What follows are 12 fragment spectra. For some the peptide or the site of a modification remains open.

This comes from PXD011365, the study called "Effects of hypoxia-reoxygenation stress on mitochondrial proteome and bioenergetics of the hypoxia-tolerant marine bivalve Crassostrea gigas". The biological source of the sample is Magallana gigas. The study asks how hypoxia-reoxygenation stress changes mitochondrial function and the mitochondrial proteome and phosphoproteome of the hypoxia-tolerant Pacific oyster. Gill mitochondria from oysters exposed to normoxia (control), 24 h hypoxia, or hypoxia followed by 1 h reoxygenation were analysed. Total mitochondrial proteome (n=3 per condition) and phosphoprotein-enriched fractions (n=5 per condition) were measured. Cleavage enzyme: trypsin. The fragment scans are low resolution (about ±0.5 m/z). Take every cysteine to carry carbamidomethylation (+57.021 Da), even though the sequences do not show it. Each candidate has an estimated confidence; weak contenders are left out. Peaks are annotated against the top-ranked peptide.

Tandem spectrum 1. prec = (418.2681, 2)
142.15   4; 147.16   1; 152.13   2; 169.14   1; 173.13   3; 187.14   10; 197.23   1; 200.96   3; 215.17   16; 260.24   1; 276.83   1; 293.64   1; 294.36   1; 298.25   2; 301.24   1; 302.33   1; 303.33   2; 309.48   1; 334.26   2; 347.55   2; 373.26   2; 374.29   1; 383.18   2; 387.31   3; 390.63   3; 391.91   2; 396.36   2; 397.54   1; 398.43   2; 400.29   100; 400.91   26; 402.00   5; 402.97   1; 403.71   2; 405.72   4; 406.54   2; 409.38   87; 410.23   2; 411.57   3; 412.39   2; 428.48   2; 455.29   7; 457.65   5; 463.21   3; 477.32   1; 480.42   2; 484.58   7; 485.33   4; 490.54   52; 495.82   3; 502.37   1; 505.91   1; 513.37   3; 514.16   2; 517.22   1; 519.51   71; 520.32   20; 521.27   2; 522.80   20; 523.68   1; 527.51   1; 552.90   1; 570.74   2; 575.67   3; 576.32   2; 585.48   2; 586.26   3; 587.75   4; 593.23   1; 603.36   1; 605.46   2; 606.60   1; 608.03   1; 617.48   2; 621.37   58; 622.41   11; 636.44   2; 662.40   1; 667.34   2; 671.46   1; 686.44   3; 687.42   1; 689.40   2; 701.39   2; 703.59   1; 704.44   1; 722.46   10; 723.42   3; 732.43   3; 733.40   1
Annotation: 409.38 parent-H2O 2+, 621.37 y5, 520.32 y4, 215.17 b2, 622.41 y5 13C, 187.14 a2, 722.46 y6, 463.21 b4, 723.42 y6 13C, 373.26 y3, 689.40 b6, 521.27 y4 13C
Rank 1: LTTFILK
Match confidence: 95%
Also possible: n/a
Calculated mass: 834.5215 Da; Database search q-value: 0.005

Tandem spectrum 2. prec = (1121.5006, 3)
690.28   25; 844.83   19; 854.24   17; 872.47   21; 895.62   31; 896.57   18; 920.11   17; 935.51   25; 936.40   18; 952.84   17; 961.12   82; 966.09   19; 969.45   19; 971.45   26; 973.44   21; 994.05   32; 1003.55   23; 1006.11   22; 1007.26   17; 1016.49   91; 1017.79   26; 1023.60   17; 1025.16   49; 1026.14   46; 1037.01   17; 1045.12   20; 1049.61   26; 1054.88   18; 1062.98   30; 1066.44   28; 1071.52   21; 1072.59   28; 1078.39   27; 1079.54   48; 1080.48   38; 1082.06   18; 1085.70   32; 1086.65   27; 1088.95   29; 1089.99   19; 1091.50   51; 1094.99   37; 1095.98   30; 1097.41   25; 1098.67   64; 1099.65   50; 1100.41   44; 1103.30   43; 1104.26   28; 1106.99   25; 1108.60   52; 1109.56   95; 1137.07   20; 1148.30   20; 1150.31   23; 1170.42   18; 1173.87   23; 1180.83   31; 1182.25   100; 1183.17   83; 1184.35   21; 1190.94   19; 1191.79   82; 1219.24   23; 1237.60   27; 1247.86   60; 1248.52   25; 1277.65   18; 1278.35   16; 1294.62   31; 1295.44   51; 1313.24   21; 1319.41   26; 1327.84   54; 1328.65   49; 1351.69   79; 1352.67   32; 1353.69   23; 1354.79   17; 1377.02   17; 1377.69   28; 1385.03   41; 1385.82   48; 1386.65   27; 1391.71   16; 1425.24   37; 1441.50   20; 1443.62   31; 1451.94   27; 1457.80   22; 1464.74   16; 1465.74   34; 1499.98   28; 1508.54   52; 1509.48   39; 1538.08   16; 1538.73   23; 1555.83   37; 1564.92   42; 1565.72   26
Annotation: no ion series assigned
Rank 1: no peptide assigned

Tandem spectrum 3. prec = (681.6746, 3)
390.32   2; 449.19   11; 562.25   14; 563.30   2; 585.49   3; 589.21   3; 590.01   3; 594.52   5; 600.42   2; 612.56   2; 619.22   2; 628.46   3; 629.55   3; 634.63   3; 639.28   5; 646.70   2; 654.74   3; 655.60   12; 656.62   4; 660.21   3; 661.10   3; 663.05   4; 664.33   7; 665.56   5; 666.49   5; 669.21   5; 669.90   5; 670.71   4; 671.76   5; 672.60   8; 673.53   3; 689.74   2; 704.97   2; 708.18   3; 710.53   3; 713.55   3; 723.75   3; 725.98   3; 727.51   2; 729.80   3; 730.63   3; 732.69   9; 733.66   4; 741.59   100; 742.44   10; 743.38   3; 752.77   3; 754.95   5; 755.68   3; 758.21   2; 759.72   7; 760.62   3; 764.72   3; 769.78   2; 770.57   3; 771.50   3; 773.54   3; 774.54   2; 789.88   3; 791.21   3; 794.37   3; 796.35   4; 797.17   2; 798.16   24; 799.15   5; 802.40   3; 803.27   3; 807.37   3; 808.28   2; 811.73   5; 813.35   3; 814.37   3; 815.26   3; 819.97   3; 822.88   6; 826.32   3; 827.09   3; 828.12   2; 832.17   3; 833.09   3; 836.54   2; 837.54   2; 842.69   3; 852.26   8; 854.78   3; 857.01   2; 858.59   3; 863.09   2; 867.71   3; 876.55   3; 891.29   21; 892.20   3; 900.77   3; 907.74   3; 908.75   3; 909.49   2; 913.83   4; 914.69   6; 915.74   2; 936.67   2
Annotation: no ion series assigned
Rank 1: unknown

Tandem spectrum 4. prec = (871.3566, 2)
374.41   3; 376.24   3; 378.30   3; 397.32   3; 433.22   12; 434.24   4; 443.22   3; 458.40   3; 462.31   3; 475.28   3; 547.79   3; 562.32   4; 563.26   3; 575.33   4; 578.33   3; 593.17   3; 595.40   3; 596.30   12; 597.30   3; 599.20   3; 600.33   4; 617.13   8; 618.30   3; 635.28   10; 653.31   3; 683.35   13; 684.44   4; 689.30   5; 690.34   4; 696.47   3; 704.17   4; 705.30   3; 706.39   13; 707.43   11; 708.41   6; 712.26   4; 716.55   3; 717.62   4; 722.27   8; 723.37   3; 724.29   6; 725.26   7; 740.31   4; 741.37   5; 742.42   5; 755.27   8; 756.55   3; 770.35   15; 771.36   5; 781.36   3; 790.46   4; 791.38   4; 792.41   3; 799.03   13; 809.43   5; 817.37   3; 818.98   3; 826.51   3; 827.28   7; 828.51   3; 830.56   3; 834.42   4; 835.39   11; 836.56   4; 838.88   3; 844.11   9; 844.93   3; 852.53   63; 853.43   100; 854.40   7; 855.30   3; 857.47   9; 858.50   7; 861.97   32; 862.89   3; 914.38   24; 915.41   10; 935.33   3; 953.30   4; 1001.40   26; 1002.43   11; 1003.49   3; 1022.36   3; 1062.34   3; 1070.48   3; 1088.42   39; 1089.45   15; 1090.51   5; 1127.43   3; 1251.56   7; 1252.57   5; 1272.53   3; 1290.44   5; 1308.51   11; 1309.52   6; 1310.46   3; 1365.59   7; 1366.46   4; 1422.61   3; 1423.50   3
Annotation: no ion series assigned
Rank 1: no peptide assigned

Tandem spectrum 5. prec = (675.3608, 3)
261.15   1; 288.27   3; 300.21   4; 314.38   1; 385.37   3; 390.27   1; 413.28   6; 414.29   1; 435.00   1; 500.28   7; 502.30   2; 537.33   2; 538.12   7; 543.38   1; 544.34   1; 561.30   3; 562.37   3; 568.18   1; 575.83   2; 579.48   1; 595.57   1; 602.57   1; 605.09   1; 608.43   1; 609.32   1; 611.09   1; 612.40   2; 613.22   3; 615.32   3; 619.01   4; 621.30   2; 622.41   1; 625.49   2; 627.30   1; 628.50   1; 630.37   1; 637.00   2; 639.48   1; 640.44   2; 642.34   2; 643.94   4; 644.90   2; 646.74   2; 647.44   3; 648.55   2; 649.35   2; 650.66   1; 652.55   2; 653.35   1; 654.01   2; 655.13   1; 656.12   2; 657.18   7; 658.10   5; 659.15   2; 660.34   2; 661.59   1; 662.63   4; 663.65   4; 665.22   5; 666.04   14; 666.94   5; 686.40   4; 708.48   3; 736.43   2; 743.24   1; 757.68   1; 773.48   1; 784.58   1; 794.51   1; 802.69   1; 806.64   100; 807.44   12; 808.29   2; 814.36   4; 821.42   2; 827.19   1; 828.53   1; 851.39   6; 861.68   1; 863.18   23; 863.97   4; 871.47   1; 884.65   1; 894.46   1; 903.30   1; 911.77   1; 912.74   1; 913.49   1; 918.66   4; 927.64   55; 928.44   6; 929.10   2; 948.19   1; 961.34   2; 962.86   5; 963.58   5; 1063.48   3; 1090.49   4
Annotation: 806.64 y14 2+, 927.64 y16 2+, 863.18 y15 2+, 413.28 b4, 300.21 b3, 643.94 y11 2+, 708.48 y12 2+, 414.29 b4 13C
Rank 1: VAELPVEESSDLKQPVQR
Match confidence: 98%
Also possible: n/a
Calculated mass: 2023.0586 Da; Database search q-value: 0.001

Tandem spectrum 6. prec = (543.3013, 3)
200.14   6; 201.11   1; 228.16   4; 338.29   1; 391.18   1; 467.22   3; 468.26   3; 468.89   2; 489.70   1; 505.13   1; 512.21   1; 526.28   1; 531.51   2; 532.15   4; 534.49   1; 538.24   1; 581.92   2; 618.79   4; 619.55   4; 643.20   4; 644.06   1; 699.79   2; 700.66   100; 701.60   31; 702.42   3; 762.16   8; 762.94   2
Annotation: 619.55 b5, 643.20 y10 2+, 467.22 y11 3+, 699.79 y11 2+
Rank 1: TKNM(+15.99)KTEQLLLHR
Match confidence: 55%
Also possible: n/a

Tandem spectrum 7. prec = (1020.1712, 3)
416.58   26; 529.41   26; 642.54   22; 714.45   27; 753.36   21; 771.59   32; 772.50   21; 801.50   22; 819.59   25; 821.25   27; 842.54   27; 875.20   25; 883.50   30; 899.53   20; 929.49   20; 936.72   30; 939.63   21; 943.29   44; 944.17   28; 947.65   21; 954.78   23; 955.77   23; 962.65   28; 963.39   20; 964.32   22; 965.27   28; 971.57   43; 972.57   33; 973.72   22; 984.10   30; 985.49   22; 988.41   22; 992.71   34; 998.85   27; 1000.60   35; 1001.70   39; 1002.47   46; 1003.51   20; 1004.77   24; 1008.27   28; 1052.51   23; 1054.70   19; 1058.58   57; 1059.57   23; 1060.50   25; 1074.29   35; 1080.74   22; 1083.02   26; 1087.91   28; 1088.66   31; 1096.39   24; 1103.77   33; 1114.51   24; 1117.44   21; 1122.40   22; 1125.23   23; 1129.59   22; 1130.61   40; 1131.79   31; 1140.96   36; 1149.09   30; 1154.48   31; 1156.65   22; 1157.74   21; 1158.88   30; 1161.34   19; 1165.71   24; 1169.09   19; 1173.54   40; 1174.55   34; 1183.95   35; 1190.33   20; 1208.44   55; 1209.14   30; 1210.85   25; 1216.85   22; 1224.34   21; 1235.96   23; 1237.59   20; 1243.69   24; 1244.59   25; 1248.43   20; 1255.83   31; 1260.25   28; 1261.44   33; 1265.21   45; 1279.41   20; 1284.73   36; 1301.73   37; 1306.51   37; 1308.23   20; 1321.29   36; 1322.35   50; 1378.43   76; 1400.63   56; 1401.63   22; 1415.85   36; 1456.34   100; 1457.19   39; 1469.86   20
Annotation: no ion series assigned
Rank 1: no reliable match

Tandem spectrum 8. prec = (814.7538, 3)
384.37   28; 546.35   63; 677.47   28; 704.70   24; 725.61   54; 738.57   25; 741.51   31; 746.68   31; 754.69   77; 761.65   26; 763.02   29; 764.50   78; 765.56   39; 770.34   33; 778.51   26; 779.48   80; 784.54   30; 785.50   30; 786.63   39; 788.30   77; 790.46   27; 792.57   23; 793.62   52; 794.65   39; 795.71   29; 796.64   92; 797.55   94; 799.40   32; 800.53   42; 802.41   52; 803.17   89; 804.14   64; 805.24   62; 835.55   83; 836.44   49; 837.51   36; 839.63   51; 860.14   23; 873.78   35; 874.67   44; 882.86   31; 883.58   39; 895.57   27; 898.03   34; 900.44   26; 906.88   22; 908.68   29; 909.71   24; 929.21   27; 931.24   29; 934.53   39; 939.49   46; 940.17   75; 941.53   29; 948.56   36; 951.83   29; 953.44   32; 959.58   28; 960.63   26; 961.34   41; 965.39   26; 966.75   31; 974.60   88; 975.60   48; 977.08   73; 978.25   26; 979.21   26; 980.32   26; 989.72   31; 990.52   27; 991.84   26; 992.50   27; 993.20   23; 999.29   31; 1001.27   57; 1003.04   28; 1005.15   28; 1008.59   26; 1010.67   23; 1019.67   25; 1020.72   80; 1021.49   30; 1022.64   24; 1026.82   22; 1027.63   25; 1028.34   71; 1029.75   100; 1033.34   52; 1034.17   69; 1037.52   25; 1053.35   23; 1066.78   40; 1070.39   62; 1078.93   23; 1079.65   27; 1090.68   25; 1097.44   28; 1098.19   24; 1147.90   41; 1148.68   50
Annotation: no ion series assigned
Rank 1: unidentified

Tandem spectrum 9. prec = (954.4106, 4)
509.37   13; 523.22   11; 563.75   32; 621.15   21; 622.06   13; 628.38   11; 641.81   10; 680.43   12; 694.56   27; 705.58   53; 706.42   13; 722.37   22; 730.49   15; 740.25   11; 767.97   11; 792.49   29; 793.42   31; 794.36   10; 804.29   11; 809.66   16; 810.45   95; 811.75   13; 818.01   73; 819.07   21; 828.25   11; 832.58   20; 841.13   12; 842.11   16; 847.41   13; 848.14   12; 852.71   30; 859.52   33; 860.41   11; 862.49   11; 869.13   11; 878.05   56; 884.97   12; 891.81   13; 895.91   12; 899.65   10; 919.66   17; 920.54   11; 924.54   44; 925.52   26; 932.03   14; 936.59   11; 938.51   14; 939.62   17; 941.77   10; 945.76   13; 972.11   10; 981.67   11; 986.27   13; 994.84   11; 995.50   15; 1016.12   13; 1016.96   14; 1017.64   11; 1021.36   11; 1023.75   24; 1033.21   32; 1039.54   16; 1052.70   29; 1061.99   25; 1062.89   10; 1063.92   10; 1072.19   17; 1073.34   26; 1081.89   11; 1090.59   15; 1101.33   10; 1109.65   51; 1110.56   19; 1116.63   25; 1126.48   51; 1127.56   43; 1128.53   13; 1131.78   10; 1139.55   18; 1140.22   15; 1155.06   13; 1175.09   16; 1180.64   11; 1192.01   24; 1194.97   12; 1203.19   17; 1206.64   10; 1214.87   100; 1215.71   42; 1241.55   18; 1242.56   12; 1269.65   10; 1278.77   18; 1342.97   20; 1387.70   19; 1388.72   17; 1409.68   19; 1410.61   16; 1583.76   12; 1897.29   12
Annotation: no ion series assigned
Rank 1: no confident match

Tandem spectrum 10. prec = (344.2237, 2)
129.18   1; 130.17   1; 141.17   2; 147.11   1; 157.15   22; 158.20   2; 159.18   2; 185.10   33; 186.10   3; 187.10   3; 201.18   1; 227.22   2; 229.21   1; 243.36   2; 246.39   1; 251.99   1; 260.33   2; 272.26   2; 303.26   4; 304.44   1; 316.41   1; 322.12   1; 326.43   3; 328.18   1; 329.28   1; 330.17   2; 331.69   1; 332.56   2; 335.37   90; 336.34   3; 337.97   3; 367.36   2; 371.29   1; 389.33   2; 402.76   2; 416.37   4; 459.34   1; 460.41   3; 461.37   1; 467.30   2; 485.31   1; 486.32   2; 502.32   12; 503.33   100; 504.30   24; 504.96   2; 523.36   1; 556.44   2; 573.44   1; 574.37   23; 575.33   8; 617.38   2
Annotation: 503.33 y5, 335.37 parent-H2O 2+, 185.10 b2, 504.30 y5 13C, 574.37 y6, 157.15 a2, 575.33 y6 13C, 303.26 y3, 416.37 y4, 272.26 b3
Rank 1: LASLGVK
Match confidence: 95%
Also possible: n/a
Calculated mass: 686.4327 Da; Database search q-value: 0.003

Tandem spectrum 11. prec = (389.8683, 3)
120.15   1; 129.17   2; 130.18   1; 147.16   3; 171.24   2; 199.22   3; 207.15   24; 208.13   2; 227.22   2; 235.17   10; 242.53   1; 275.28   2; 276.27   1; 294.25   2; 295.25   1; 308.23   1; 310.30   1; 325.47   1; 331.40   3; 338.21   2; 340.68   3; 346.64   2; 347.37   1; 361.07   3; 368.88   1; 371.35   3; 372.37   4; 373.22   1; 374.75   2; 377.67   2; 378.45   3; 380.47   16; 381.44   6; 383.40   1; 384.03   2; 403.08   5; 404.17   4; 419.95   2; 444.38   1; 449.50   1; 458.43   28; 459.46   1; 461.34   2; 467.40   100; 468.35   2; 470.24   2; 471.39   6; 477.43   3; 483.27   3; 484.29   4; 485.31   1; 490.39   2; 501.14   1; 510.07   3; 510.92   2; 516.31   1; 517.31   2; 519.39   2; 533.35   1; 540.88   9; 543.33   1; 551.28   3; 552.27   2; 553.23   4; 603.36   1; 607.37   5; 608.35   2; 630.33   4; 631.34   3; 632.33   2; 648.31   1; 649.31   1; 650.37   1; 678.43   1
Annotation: no ion series assigned
Rank 1: not identified

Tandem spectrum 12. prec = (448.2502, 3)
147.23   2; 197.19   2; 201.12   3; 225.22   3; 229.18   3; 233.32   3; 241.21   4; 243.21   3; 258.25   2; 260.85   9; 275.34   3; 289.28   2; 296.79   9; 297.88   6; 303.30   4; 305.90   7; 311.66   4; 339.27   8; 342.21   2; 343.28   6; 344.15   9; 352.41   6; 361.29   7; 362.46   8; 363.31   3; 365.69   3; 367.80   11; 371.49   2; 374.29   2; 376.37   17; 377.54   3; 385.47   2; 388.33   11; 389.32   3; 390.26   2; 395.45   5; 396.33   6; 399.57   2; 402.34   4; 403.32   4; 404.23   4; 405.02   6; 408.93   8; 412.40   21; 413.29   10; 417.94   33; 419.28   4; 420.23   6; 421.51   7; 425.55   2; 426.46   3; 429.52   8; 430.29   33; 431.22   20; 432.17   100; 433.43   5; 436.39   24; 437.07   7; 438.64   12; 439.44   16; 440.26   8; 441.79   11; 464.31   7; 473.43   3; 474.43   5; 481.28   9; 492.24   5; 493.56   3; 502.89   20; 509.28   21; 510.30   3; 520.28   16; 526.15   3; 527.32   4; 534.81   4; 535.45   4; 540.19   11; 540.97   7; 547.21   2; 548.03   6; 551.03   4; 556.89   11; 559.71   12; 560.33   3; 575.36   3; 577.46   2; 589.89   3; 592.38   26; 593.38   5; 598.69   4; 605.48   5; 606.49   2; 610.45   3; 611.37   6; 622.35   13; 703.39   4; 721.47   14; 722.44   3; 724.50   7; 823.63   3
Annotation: no ion series assigned
Rank 1: no peptide assigned